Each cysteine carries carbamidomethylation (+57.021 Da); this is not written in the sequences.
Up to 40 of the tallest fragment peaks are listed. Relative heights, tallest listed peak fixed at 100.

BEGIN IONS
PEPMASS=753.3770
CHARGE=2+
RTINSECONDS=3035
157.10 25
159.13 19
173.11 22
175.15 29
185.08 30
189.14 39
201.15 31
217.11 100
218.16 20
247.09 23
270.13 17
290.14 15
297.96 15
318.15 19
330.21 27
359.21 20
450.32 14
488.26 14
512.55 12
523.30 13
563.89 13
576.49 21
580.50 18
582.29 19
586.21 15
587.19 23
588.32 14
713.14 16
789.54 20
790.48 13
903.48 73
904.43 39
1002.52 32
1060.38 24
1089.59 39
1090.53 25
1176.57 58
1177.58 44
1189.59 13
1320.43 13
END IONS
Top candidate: SQ[+0.9840]ISSVNSDVEALR [98%]
PTMs: deamidation on Q2; Protein: Myosin phosphatase Rho-interacting protein (MPRIP, Q6WCQ1); Residues: 793-806; Measured neutral mass: 1504.739 Da
Explained peaks:
| m/z | ion |
|---|---|
| 175.15 | y1 |
| 359.21 | y3 |
| 488.26 | y4 |
| 789.54 | y7 |
| 903.48 | y8 |
| 1002.52 | y9 |
| 1089.59 | y10 |
| 1176.57 | y11 |
| 217.11 | b2 |
| 330.21 | b3 |
| 157.10 | y1-H2O |
| 270.13 | y2-H2O |
| 586.21 | b6-NH3 |
| 189.14 | a2 |
| 790.48 | y7 13C |
| 904.43 | y8 13C |
| 1090.53 | y10 13C |
| 1177.58 | y11 13C |

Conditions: The sample material stems from Homo sapiens. Sample details: strain: iPSC-derived neural progenitor line GM8330-8; material: nuclear fraction; treatment: CHD8 immunoprecipitation (antibody NB100-60418, C-terminal); extract: co-immunoprecipitate, in-gel trypsin digest. Protease: trypsin. Peptides were fragmented with HCD and the spectra were recorded on Orbitrap Fusion. Fragments were measured at unit resolution, so match them within 0.5 m/z.